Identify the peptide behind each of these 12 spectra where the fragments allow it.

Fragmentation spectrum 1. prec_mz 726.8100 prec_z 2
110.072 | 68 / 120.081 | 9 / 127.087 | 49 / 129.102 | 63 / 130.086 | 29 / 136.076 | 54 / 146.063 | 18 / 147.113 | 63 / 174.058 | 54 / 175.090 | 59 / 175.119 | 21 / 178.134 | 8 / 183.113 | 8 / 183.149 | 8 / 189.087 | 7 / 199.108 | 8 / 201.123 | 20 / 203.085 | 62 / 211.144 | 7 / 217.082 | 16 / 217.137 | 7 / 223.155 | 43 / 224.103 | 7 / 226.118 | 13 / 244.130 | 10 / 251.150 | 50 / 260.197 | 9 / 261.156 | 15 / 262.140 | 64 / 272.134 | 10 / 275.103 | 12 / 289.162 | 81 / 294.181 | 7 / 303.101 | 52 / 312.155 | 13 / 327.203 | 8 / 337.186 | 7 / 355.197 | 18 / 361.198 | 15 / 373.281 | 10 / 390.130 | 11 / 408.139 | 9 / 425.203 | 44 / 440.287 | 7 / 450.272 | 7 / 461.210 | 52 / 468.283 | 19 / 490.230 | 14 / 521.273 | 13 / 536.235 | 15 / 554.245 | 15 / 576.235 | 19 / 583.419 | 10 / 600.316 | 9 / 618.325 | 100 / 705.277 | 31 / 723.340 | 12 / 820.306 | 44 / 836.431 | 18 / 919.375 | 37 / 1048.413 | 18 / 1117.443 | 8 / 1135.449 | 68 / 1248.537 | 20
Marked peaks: y2 289.162, y10 1135.449, b2 203.085, a2 175.090, y4 461.210, y7 820.306, y8 919.375, y6 705.277, y1 175.119, y11 1248.537, y5 576.235, y9 1048.413, y2-NH3 272.134, y10-H2O 1117.443
Shortlist:
1) AMISEVDEDGDNR with an M+2 precursor - 99%
Calculated monoisotopic mass: 1449.6042 Da
Share of listed intensity explained: 31%

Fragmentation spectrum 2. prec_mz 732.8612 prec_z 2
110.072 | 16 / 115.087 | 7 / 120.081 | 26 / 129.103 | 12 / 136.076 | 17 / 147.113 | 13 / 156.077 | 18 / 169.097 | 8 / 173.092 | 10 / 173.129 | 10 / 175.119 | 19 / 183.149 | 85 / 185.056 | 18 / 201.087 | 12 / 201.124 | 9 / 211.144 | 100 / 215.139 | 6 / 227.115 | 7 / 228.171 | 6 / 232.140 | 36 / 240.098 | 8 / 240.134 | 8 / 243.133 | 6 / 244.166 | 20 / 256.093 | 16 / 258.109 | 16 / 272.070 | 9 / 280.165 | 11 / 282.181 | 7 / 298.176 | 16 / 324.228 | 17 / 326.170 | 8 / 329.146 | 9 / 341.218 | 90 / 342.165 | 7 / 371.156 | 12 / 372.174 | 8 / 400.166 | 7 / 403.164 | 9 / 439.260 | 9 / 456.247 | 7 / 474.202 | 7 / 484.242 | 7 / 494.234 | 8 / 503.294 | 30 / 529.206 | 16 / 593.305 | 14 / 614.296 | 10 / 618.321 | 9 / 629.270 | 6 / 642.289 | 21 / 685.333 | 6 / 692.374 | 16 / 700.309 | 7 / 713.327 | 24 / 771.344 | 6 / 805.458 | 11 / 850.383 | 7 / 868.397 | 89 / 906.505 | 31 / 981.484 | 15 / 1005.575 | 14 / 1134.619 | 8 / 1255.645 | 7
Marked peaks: y8 868.397, int(PAAC[Carbamidomethyl]EL) 642.289, b2-H2O 185.056, y1 156.077, int(PLL) 324.228, int(PAAC[Carbamidomethyl]E) 529.206, b3-H2O 256.093, Imm-H 110.072, y9 981.484, b4 371.156, int(C[Carbamidomethyl]EL) 403.164, int(PAA) 240.134, y6 700.309, a5 456.247, int(APL) 282.181, int(AC[Carbamidomethyl]EL) 474.202, int(PAAC[Carbamidomethyl]) 400.166, y2 227.115, y8-H2O 850.383, b5 484.242, y7 771.344, y5 629.270
Shortlist:
1) DSAPLLPAAC[Carbamidomethyl]ELAH - 99%
Calculated monoisotopic mass: 1463.7079 Da
Precursor mass error: -0.0 ppm
Share of listed intensity explained: 29%
Peptide ends: one end was not made by the enzyme

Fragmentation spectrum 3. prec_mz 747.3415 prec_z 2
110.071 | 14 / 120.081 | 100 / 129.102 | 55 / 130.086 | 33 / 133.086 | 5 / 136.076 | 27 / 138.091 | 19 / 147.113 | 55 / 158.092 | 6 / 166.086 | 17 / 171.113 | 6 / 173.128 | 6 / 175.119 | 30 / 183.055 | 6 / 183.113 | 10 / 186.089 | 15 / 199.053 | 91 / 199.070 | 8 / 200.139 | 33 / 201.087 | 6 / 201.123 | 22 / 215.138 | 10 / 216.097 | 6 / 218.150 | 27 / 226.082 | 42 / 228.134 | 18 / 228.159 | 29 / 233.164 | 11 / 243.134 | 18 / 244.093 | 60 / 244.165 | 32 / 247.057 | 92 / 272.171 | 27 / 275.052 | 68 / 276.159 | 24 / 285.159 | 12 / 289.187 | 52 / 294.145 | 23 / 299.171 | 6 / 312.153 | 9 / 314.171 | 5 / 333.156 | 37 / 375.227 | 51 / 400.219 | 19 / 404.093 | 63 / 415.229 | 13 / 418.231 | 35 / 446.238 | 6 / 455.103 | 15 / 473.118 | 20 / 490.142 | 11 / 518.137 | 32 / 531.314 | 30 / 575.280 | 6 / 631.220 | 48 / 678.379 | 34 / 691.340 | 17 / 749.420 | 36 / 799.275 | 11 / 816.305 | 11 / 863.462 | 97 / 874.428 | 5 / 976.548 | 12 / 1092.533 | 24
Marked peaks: Imm-F 120.081, y8 863.462, a2 247.057, b2 275.052, b3 404.093, int(EN) 244.093, y1 147.113, y1-H2O 129.102, y3 289.187, b5 631.220, int(EN-H2O) 226.082, int(NAF) 333.156, y7 749.420, y4 418.231, y6 678.379, y2-H2O 200.139, y1-NH3 130.086, b4 518.137, y5 531.314, y2 218.150, y2-NH3 201.123, y4-H2O 400.219, int(LE) 243.134, int(NI) 228.134, int(NA) 186.089, y9 976.548, b7 816.305, b7-NH3 799.275, a4 490.142, int(LE-CO) 215.138, int(EA) 201.087, int(NA-CO) 158.092, int(EN-CO) 216.097, int(INA) 299.171, int(INAF) 446.238, int(LEA) 314.171
Shortlist:
1) C[Pyro-carbamidomethyl]MENINAFLEAAK - 75%
2) none of these - 25%

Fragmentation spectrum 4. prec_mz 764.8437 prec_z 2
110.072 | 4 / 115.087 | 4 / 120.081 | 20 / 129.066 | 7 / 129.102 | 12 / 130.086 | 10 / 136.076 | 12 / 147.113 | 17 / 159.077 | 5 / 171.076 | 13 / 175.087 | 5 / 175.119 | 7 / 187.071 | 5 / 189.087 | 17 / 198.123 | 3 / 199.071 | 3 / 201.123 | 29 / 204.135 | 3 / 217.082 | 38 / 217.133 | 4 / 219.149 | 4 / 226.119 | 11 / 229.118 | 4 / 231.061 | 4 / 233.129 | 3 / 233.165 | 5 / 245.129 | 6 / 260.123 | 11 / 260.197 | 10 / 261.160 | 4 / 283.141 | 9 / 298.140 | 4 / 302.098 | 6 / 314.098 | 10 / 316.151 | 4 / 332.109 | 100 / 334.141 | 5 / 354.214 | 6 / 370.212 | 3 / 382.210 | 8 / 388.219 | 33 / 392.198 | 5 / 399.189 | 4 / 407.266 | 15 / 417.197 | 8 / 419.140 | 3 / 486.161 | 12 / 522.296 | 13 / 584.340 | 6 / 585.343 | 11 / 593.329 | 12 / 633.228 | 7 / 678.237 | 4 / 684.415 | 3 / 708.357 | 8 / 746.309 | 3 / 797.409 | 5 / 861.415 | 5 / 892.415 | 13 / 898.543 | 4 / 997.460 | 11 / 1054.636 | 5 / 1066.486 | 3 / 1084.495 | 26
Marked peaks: b3 332.109, b2 217.082, int(IS) 201.123, y9 1084.495, Imm-F 120.081, y1 147.113, a2 189.087, y3 407.266, y4 522.296, y7-H2O 892.415, y5 593.329, y1-H2O 129.102, y8 997.460, y2 260.197, b3-H2O 314.098, y1-NH3 130.086, y6 708.357, int(DAD) 302.098, int(FL-CO) 233.165, int(DA) 187.071, int(ADF) 334.141, int(DA-CO) 159.077, int(DD) 231.061, int(DI) 229.118, int(FL) 261.160, int(DIS) 316.151, int(DIS-H2O) 298.140, y9-H2O 1066.486, b2-H2O 199.071
Shortlist:
1) TDDISSW[Oxidation]DADFLK - 75%
2) none of these - 25%

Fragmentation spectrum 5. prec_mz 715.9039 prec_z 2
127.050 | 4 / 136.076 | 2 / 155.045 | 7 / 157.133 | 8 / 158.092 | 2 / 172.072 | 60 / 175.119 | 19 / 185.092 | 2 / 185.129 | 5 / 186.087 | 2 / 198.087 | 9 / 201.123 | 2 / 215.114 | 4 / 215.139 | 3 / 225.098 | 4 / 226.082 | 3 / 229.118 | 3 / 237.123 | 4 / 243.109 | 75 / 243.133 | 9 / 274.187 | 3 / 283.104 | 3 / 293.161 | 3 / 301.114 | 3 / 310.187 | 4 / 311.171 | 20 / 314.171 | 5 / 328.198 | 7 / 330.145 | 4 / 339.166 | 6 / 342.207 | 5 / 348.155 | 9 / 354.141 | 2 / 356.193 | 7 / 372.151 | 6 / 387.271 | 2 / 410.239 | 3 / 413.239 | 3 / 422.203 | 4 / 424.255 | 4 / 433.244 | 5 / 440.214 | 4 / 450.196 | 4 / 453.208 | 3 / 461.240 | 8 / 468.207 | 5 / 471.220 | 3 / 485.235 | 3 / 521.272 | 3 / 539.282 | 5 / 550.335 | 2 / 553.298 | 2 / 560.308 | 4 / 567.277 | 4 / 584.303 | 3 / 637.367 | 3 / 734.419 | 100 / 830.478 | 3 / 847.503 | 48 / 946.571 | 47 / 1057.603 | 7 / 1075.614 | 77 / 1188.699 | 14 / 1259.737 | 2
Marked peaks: no ion series assigned
Shortlist: not identified

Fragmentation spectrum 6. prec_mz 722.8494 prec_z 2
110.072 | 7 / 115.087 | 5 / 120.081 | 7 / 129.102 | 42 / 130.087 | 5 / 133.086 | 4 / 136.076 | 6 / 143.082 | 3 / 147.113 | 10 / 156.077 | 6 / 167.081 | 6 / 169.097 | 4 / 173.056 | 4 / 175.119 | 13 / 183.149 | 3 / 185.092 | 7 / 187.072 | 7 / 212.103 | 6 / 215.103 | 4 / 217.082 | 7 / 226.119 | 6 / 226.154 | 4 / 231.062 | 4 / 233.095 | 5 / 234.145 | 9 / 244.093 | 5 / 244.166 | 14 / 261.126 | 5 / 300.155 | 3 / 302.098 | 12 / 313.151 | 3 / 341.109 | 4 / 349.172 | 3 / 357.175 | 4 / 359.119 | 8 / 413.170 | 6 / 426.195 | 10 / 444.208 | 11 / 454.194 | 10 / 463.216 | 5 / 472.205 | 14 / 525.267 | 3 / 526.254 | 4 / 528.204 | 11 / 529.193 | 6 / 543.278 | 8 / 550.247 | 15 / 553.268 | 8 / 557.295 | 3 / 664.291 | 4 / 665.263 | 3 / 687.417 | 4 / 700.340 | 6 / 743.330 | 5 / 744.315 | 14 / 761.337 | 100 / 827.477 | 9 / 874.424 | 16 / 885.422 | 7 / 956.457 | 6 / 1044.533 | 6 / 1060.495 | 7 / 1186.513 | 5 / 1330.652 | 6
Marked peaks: y7 761.337, y1-H2O 129.102, y8 874.424, y5 550.247, y7-NH3 744.315, int(N[Deamidated]GE) 302.098, int(PNSND) 528.204, y1 147.113, y2 234.145, int(N[Deamidated]GEG) 359.119, b6-H2O 553.268, y10 1044.533, y7-H2O 743.330, y1-NH3 130.087, y4 463.216, int(GEG) 244.093, y6 664.291, b2 215.103, int(GEGL) 357.175, y3 349.172, int(EGL) 300.155
Shortlist:
1) VN[Deamidated]GEGLIPNSNDSK - 99%
Calculated monoisotopic mass: 1443.6842 Da
Precursor mass error: +0.1 ppm
Share of listed intensity explained: 52%

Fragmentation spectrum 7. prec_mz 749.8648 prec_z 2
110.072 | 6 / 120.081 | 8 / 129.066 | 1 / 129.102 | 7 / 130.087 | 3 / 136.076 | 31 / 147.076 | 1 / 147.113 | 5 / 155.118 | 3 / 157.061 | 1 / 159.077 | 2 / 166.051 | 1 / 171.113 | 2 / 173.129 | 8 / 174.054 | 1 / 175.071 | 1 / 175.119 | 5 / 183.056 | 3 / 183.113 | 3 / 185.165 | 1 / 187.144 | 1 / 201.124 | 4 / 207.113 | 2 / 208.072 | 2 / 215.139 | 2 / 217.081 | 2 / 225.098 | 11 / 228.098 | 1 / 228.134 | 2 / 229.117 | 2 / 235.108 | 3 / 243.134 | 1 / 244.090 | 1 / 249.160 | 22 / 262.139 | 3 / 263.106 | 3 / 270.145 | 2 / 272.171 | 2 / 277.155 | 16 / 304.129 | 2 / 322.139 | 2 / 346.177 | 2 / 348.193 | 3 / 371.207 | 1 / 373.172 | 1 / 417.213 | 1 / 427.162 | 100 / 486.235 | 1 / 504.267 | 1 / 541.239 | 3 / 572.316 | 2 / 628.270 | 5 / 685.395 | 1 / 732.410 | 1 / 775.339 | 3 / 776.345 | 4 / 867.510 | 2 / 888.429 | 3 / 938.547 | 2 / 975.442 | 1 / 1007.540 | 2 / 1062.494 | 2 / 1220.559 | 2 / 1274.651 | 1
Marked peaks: b2 225.098, y1-H2O 129.102, Imm-H 110.072, y1 147.113, y2 262.139, y1-NH3 130.087, y4 504.267, y11 1274.651, y3-H2O 373.172
Shortlist:
1) SHTDDVLNILEDK - 50%
2) none of these - 50%

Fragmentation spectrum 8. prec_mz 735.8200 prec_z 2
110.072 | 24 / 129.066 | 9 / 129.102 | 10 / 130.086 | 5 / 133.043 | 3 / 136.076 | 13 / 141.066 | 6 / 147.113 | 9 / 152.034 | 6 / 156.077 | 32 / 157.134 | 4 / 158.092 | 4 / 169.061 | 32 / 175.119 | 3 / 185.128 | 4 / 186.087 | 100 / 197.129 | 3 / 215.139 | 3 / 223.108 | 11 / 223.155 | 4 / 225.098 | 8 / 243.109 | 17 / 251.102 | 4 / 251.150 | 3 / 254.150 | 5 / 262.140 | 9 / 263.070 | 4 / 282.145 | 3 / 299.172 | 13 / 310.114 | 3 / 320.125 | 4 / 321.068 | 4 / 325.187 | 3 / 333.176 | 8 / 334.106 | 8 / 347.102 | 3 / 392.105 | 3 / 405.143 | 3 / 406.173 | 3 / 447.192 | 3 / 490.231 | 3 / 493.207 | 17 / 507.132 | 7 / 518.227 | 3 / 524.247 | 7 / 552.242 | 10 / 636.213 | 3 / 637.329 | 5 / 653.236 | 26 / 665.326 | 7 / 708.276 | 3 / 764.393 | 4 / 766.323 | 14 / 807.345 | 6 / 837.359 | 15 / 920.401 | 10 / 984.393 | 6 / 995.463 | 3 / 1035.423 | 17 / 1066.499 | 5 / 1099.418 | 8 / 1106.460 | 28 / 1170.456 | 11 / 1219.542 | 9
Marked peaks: b2 186.087, b2-NH3 169.061, y10-CH4SO 1106.460, y5 653.236, y4 493.207, y9-CH4SO 1035.423, y7 837.359, y6 766.323, b3 299.172, y10 1170.456, y1-H2O 129.102, y8-CH4SO 920.401, y1 147.113, y2 262.140, y11-CH4SO 1219.542, int(ADM[Oxidation]) 334.106, y9 1099.418, y3 333.176, int(C[Carbamidomethyl]C[Carbamidomethyl]AD) 507.132, y8 984.393, y1-NH3 130.086, int(C[Carbamidomethyl]C[Carbamidomethyl]) 321.068, int(IA-CO) 157.134, int(DM[Oxidation]) 263.070, a2 158.092, int(IA) 185.128, int(C[Carbamidomethyl]C[Carbamidomethyl]A) 392.105, int(IADM[Oxidation]) 447.192, int(ADM[Oxidation]A) 405.143, int(C[Carbamidomethyl]AD) 347.102, y5-NH3 636.213, Imm-C(cam) 133.043, b3-NH3 282.145
Shortlist:
1) GQIADM[Oxidation]ALC[Carbamidomethyl]C[Carbamidomethyl]ADK with an M+2 precursor - 99%
Calculated monoisotopic mass: 1467.6156 Da
Share of listed intensity explained: 65%

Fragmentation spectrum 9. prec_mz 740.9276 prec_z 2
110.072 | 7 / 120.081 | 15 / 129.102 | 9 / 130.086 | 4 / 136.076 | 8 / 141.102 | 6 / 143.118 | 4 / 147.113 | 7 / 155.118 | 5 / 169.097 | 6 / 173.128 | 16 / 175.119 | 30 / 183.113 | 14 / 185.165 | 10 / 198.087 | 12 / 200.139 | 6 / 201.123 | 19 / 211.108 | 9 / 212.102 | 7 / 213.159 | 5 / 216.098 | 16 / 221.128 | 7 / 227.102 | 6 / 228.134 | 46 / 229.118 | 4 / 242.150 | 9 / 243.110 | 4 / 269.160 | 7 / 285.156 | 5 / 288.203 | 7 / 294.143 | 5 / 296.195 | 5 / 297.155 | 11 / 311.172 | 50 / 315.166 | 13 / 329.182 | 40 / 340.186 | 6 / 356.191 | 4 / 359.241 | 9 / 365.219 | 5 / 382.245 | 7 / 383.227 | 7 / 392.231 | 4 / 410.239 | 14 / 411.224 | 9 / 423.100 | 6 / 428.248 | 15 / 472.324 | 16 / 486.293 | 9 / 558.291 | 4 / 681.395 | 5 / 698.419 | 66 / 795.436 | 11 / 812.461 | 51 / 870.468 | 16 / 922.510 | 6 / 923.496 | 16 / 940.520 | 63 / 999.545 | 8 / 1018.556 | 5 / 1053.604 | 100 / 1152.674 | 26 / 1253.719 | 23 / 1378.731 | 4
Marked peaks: y9 1053.604, y6 698.419, y8 940.520, y7 812.461, b3-H2O 311.172, b2 228.134, b3 329.182, y1 175.119, y10 1152.674, y11 1253.719, int(TV) 201.123, int(TV-CO) 173.128, y4 472.324, int(NT) 216.098, y8-NH3 923.496, b4 428.248, int(TV-H2O) 183.113, b4-H2O 410.239, int(NTV) 315.166, int(NT-H2O) 198.087, int(NTV-H2O) 297.155, y7-NH3 795.436, int(VL-CO) 185.165, b2-NH3 211.108, b4-NH3 411.224, int(LQ) 242.150, y3 359.241, int(NP) 212.102, y2 288.203, int(PEL) 340.186, a2 200.139, y8-H2O 922.510, int(PE) 227.102, int(VL) 213.159, y6-NH3 681.395, int(LQN) 356.191, int(QN) 243.110
Shortlist:
1) INTVLQNPELALR - 99%
Calculated monoisotopic mass: 1479.8409 Da
Precursor mass error: -0.2 ppm
Share of listed intensity explained: 81%
Peptide ends: one end was not made by the enzyme

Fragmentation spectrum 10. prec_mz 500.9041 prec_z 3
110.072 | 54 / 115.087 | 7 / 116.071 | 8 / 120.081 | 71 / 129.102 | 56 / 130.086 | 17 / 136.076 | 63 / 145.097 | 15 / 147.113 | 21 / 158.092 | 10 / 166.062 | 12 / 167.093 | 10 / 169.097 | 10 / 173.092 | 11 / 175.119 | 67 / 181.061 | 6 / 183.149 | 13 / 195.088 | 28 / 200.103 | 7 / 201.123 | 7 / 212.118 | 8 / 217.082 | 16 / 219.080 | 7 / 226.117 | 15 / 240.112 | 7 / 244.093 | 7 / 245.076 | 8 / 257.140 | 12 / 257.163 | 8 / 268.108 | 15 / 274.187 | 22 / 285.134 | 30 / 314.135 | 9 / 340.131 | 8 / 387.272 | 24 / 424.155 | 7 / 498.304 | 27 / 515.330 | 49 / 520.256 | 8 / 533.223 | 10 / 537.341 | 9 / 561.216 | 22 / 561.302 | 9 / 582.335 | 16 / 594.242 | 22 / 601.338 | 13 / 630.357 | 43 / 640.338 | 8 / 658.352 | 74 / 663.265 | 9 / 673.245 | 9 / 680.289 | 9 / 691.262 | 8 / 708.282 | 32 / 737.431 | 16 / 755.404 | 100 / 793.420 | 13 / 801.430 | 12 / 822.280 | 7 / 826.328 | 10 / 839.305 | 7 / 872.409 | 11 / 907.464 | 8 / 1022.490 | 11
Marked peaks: Imm-F 120.081, y1 175.119, Imm-Y 136.076, Imm-H 110.072, y4 515.330, y5 630.357, b6 708.282, b2 285.134, int(HG) 195.088, y4-NH3 498.304, y3 387.272, y2 274.187, b5 594.242, y6 793.420, a2 257.140, y8 1022.490, y1-NH3 158.092, int(HG-CO) 167.093, a6 680.289, y2-NH3 257.163, y7 907.464, b6-NH3 691.262, b4²⁺ 240.112, int(DQ) 244.093, int(GHDN) 424.155
Shortlist:
1) FHGHDNYDQLVR - 99%
Calculated monoisotopic mass: 1499.6906 Da
Precursor mass error: -0.1 ppm
Share of listed intensity explained: 51%
Peptide ends: one end was not made by the enzyme

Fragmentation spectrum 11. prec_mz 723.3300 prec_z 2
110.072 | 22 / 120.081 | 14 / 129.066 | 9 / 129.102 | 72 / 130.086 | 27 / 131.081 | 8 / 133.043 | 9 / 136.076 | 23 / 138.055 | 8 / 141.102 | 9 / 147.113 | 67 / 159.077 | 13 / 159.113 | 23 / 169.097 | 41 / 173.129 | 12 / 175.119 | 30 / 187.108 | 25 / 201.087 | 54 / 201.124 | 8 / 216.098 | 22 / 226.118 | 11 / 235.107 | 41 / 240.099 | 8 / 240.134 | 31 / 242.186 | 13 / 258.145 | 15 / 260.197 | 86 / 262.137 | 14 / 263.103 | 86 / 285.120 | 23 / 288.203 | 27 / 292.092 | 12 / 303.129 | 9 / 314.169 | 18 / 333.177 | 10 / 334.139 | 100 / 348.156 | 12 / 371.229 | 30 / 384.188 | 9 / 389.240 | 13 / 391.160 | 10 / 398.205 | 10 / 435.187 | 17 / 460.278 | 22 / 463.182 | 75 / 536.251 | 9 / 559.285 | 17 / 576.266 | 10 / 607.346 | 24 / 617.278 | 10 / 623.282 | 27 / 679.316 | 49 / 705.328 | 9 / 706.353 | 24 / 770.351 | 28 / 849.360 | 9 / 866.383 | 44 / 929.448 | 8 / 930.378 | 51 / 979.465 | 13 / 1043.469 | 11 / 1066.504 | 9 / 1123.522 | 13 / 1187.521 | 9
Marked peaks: y1-H2O 129.102, y1 147.113, y7 930.378, y7-CH4SO 866.383, b2-H2O 169.097, b3-H2O 240.134, y6 770.351, y1-NH3 130.086, y5 623.282, b2 187.108, y6-CH4SO 706.353, a2 159.113, int(SAG) 216.098, y5-CH4SO 559.285, b3 258.145, Imm-F 120.081, y8-CH4SO 979.465, y10-CH4SO 1123.522, y8 1043.469, y4 536.251, y10 1187.521, b5-H2O 384.188, int(SAGS) 303.129, Imm-C(cam) 133.043, y9-CH4SO 1066.504
Shortlist:
1) VSAGSIC[Carbamidomethyl]FSM[Oxidation]NQK with an M+1 precursor - 99%
Calculated monoisotopic mass: 1443.6486 Da
Share of listed intensity explained: 39%

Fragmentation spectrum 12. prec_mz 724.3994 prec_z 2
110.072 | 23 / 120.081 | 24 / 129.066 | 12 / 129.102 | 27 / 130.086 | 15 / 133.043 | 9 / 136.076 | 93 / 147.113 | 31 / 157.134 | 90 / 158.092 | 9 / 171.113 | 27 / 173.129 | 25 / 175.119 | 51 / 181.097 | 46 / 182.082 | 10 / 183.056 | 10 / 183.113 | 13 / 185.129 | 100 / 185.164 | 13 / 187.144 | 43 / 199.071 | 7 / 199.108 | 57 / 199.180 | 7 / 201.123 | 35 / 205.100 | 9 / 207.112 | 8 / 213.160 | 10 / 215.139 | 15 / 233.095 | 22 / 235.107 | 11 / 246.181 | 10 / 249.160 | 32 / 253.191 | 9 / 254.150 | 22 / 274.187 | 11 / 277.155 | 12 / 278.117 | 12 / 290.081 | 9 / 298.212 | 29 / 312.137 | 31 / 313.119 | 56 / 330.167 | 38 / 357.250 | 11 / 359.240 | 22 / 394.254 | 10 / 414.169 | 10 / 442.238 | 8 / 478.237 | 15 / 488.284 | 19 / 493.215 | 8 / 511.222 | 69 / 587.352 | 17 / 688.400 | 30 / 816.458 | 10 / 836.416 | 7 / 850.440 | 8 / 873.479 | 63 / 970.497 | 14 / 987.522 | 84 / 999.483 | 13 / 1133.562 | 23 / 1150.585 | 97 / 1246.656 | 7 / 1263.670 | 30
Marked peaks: b2 185.129, y10 1150.585, Imm-Y 136.076, a2 157.134, y9 987.522, y8 873.479, y1 175.119, int(TVE) 330.167, int(TV) 201.123, int(IY-CO) 249.160, y6 688.400, y11 1263.670, b3 298.212, int(TV-CO) 173.129, y10-NH3 1133.562, y3 359.240, y4 488.284, y5 587.352, y9-NH3 970.497, int(TV-H2O) 183.113, int(IY) 277.155, y7 816.458, y1-NH3 158.092
Shortlist:
1) AIIYNGQTVEALR - 99%
Calculated monoisotopic mass: 1446.7831 Da
Precursor mass error: +0.8 ppm
Share of listed intensity explained: 55%
Peptide ends: one end was not made by the enzyme

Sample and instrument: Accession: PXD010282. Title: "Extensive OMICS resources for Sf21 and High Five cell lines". The study covers Spodoptera frugiperda and Trichoplusia ni. Enzyme used for proteolysis: trypsin. Fragment m/z values are singly charged equivalents where a charge could be assigned, and as recorded otherwise.